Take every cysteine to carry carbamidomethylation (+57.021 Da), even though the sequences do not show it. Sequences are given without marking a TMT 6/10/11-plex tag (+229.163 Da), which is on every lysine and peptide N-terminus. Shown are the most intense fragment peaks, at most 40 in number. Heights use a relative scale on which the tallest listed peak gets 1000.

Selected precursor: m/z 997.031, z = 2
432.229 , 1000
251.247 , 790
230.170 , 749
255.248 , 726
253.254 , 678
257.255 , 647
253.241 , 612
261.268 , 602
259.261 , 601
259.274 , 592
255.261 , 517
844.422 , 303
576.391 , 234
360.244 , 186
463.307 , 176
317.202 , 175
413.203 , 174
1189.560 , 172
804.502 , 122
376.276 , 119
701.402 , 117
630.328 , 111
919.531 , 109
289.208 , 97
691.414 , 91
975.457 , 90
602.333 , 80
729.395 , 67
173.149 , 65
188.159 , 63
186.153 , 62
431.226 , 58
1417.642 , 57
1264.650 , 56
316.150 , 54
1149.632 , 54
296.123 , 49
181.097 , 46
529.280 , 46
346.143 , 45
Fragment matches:
376.276  y1 +K
463.307  y2 +S
576.391  y3 +L
691.414  y4 +D
804.502  y5 +I
919.531  y6 +D
1149.632  y8 +MV
1264.650  y9 +N[Deamidated]
317.202  b1 +S
432.229  b2 +D
529.280  b3 +P
630.328  b4 +T
729.395  b5 +V
844.422  b6 +N[Deamidated]
975.457  b7 +M
1189.560  b9 +VD
289.208  a1
602.333  a4
701.402  a5
316.150  int. TVN[Deamidated]
346.143  int. VN[Deamidated]M
413.203  int. DPTV
230.170  cleaved tag
Sequences that fit:
#1 SDPTVN[Deamidated]MVDIDLSK - firm
Theoretical neutral mass: 1992.0491 Da
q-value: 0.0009
Neutral mass: 1992.047 Da
Order not fixed by the main ion series: none

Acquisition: The sample was prepared from Mytilus galloprovincialis. Enzymatic digestion was performed using trypsin. MS used: LTQ Orbitrap Elite.